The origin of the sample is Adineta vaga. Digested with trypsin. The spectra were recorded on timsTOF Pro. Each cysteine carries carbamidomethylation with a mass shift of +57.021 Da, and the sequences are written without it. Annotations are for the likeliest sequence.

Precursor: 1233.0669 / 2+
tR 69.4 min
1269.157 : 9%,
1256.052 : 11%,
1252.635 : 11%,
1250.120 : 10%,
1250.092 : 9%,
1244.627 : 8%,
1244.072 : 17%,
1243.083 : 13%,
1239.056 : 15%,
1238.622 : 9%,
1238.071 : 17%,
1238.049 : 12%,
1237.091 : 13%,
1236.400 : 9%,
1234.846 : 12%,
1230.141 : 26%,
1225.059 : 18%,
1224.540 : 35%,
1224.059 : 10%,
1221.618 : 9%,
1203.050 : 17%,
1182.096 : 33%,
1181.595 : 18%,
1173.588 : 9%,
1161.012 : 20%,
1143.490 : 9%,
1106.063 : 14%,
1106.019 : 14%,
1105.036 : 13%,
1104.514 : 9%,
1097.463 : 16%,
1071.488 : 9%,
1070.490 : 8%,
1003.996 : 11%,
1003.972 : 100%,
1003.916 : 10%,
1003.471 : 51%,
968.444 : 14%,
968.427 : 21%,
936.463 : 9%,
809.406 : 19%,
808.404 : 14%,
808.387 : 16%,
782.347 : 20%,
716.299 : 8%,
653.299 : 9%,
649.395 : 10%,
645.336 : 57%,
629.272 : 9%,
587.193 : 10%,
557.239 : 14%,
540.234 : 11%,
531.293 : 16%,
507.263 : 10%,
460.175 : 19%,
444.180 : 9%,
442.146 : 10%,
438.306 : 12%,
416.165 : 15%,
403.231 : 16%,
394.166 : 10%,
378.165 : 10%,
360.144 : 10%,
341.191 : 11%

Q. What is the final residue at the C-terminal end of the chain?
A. Lysine [K].

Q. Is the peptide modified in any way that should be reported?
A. No, none to report.

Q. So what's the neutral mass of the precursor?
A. 2464.119 Da, obtained as 2 × (m/z − 1.00728).

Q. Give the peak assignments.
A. 403.231 -> y3 +QQK; 531.293 -> y4 +Q; 645.336 -> y5 +N; 808.387 -> y6 +Y; 1070.490 -> y8 +FD; 1003.471 -> y16(2+); 1104.514 -> y18(2+) +TT; 557.239 -> b5; 782.347 -> b7 +PQ; 968.427 -> b8 +W; 1097.463 -> b9 +E; 1224.059 -> precursor-H2O(2+); 1224.540 -> precursor-NH3(2+); 1003.972 -> y16(2+) 13C; 1071.488 -> y8 13C

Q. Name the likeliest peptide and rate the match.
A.
#1 PCTTPPQWEANIFDYNQQQK: 0.99

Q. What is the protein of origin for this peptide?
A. Mammalian ependymin-related protein 1 (EDS130_LOCUS11097, A0A814BK66, Adineta ricciae), residues 20 to 39.

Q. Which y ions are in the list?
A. y3, y4, y5, y6, y8, y16 and y18.